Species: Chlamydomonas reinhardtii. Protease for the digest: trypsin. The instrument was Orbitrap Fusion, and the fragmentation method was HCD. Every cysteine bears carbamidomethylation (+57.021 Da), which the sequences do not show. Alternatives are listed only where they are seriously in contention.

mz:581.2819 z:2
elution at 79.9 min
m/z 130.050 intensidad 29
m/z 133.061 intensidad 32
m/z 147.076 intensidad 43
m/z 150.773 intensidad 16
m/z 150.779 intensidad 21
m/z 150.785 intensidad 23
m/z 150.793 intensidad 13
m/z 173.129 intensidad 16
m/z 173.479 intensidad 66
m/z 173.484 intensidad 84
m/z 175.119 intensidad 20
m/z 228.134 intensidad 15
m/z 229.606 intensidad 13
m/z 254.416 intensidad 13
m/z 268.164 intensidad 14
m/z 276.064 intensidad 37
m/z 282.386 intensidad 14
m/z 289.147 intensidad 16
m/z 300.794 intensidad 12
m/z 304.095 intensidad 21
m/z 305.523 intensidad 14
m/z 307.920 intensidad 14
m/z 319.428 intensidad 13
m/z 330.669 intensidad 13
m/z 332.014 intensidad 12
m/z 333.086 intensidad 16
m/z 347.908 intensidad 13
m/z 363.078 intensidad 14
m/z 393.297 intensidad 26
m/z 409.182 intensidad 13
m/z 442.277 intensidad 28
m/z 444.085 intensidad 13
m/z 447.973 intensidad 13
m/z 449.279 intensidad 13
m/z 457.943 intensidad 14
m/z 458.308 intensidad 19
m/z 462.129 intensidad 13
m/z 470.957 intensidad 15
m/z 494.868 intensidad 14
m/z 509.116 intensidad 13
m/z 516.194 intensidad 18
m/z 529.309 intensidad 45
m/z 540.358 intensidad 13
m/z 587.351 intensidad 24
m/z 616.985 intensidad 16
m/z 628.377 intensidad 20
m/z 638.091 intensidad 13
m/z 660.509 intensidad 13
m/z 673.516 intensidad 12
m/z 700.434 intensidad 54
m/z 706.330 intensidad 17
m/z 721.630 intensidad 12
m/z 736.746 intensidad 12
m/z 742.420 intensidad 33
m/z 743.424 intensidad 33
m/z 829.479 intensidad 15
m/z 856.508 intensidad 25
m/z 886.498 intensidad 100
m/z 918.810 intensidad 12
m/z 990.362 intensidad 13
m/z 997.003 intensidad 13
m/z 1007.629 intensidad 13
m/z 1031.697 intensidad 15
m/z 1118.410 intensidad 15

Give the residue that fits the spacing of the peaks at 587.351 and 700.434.
Gap of 113.083 observed, consistent with residue mass 113.084 for leucine or isoleucine (L/I).

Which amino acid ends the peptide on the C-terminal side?
R (arginine).

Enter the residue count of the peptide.
Its length is 10 residues.

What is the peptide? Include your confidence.
DCGELEALVR (prob. 99%)

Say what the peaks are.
[(175.12, "y1+"), (276.06, "b2+"), (333.09, "b3+"), (458.31, "y4+"), (462.13, "b4+"), (587.35, "y5+"), (700.43, "y6+"), (829.48, "y7+"), (886.50, "y8+")]